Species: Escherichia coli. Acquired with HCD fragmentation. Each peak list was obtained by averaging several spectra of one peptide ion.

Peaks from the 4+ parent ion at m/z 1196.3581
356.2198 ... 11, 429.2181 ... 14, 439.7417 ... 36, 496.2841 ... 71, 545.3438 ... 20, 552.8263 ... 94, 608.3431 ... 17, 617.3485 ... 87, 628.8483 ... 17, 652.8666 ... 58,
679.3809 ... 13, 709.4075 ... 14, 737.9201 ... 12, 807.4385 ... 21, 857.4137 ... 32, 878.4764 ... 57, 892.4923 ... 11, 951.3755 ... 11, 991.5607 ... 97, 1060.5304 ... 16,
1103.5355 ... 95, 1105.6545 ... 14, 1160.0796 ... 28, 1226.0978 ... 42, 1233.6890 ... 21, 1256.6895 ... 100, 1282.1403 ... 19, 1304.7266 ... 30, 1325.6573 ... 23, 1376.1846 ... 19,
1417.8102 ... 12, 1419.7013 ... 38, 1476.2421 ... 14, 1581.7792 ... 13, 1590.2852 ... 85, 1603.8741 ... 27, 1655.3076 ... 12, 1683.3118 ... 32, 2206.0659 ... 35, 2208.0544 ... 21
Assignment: VPSNPIAQALLEALGEPMLSTSLMLPGSEFTESDPEEIKDRLEK
Certainty: likely
Other contenders: PVSNPIAQALLEALGEPMLSTSLMLPGSEFTESDPEEIKDRLEK - long shot
Interpreted peaks (top candidate): y(4) 545.3438, y(10) 1256.6895, y(10)++ 628.8483, y(19) 2206.0659, y(19)++ 1103.5355, y(20)++ 1160.0796, y(22)++ 1282.1403, y(23)++ 1325.6573, y(24)++ 1376.1846, y(25)++ 1419.7013, y(26)++ 1476.2421, y(28)++ 1590.2852, y(28)+++ 1060.5304, y(30)++ 1683.3118, b(6) 608.3431, b(7) 679.3809, b(8) 807.4385, b(9) 878.4764, b(10) 991.5607, b(12) 1233.6890, b(13) 1304.7266, b(14) 1417.8102, b(16) 1603.8741, y(28)-NH3++ 1581.7792, LLE internal 356.2198, PMLS internal 429.2181